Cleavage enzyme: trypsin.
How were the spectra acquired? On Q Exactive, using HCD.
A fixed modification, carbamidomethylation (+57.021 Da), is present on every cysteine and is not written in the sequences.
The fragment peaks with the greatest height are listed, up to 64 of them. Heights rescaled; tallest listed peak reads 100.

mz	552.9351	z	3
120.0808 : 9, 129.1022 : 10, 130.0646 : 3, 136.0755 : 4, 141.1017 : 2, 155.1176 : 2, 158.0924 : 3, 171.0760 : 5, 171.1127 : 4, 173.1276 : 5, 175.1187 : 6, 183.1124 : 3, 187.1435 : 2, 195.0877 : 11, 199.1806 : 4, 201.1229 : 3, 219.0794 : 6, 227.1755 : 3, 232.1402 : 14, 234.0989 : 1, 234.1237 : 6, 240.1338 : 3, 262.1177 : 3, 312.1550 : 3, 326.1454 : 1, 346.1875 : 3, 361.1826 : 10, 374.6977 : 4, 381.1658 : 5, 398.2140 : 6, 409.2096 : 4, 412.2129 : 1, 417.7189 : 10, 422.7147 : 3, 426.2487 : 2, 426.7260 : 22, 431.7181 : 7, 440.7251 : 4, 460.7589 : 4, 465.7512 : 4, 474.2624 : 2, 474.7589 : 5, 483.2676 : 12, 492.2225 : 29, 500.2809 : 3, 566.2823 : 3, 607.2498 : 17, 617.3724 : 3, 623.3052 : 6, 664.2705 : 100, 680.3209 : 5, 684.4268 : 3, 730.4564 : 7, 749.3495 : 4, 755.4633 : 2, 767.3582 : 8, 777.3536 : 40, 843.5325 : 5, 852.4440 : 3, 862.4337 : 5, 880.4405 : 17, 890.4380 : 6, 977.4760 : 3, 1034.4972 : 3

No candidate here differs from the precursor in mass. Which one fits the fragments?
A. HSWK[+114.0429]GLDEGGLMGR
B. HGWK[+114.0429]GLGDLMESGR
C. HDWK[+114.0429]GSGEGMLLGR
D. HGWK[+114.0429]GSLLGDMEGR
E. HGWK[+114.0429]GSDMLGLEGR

The answer is D, HGWK[+114.0429]GSLLGDMEGR. The b and y ions that match come to 3 for A, 9 for B, 2 for C, 18 for D and 13 for E.

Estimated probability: 99%
Fragment assignments: 158.0924 [y1-NH3] | 171.1127 [internal LG] | 173.1276 [internal SL-CO] | 175.1187 [y1] | 183.1124 [internal SL-H2O] | 195.0877 [b2] | 199.1806 [internal LL-CO] | 201.1229 [internal SL] | 227.1755 [internal LL] | 232.1402 [y2] | 312.1550 [b4 2+] | 361.1826 [y3] | 381.1658 [b3] | 431.7181 [b7-H2O 2+] | 440.7251 [b7 2+] | 492.2225 [y4] | 500.2809 [internal K[+114.0429]GSL] | 607.2498 [y5] | 623.3052 [b4] | 664.2705 [y6] | 680.3209 [b5] | 749.3495 [b6-H2O] | 767.3582 [b6] | 777.3536 [y7] | 852.4440 [a7] | 862.4337 [b7-H2O] | 880.4405 [b7] | 890.4380 [y8] | 977.4760 [y9] | 1034.4972 [y10]